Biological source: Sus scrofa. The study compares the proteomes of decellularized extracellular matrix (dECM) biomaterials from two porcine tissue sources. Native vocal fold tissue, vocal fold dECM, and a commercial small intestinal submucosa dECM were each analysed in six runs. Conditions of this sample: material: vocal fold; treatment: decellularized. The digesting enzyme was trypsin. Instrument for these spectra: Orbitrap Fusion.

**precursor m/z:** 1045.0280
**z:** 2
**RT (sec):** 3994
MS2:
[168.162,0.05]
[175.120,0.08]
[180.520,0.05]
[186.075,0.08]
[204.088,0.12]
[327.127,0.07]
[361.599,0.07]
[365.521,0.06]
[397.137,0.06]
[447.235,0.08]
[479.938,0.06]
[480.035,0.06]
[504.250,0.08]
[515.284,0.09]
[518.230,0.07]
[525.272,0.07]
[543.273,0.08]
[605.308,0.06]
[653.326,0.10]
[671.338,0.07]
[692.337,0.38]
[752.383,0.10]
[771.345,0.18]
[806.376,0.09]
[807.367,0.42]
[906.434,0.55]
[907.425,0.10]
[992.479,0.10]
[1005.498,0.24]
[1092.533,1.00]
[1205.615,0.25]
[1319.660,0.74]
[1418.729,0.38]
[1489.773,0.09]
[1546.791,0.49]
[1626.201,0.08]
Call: LTGDGVGAVNISVVN(+0.98)STGGAGSR
Probability: 99%
Close rivals: none found
Calculated mass: 2088.0447 Da; Precursor error: -1.6 ppm; Backbone bonds with an ion: 14 of 22; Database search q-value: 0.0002; Precursor neutral mass: 2088.041 Da; Residues whose order the peaks leave open: L1-V6, G19-S22
Interpreted peaks: y1 = 175.120, y5 = 447.235, y6 = 504.250, y7 = 605.308, y8 = 692.337, y9 = 807.367, y10 = 906.434, y11 = 1005.498, y12 = 1092.533, y13 = 1205.615, y14 = 1319.660, y15 = 1418.729, y16 = 1489.773, y17 = 1546.791, b6 = 543.273, b8 = 671.338, b6-H2O = 525.272, b8-H2O = 653.326, a6 = 515.284